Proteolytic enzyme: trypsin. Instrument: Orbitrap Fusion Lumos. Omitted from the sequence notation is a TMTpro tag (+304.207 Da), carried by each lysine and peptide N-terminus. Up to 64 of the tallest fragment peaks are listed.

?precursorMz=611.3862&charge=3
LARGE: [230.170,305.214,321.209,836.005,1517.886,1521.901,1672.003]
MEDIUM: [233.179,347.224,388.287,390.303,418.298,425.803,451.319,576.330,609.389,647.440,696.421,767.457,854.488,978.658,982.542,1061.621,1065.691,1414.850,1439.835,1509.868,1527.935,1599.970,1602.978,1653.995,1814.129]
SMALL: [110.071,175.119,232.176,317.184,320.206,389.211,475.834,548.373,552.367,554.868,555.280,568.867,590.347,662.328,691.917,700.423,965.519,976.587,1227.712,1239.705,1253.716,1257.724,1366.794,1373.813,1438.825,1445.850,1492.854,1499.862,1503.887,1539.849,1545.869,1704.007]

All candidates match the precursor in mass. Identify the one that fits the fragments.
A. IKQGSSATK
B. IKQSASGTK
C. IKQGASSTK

B, sequence IKQSASGTK. Number of matched b and y ions: 8 for A, 13 for B and 9 for C.

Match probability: 0.99
Peak identities: whole tag 305.214 | a1 390.303 | b1 418.298 | b2^2 425.803 | y1 451.319 | y2 552.367 | b5^2 568.867 | y3 609.389 | y4 696.421 | y5 767.457 | y6 854.488 | y7-NH3 965.519 | b3 978.658 | y7 982.542 | b4 1065.691 | y8 1414.850